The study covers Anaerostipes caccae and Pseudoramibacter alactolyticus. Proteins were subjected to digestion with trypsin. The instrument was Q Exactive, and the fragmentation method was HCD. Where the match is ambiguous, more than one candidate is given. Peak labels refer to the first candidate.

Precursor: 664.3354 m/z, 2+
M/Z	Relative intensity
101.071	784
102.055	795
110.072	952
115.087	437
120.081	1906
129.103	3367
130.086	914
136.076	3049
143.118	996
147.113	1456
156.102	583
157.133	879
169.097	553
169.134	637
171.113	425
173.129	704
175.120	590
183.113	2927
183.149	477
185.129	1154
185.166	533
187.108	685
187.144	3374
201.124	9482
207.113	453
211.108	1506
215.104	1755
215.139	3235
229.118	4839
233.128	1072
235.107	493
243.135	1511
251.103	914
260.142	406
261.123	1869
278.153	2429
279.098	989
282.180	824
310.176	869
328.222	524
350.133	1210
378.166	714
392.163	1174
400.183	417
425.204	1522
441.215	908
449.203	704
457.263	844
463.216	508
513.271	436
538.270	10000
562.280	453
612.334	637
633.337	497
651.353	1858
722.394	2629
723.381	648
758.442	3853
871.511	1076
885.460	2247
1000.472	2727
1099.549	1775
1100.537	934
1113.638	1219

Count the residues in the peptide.
Peptide length = 11 residues.

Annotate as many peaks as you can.
147.113 y1+, 278.153 y2+, 441.215 y3+, 538.270 y4+, 651.353 y5+, 722.394 y6+, 885.460 y7+, 1000.472 y8+, 1099.549 y9+, 229.118 b2+, 129.103 y1-H2O+, 130.086 y1-NH3+, 260.142 y2-H2O+, 261.123 y2-NH3+, 211.108 b2-H2O+, 310.176 b3-H2O+, 425.204 b4-H2O+, 102.055 a1+, 201.124 a2+, 157.133 internal AL-CO, 185.129 internal AL, 187.108 internal VD-CO, 207.113 internal YA-CO, 215.104 internal VD, 235.107 internal YA, 251.103 internal DY-CO, 279.098 internal DY, 282.180 internal ALP, 350.133 internal DYA, 378.166 internal VDY, 392.163 internal PYM, 449.203 internal VDYA, 463.216 internal DYAL, 136.076 Y immonium

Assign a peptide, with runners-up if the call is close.
EVVDYALPYMK
Match probability: 99%

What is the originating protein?
ABC transporter, substrate-binding protein, family 3 (ANACAC_02902, B0MHE0, Anaerostipes caccae), residues 123 to 133.

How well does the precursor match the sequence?
Taking 664.3338 as the calculated m/z, the error equals +2.5 ppm.

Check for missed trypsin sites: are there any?
It has none.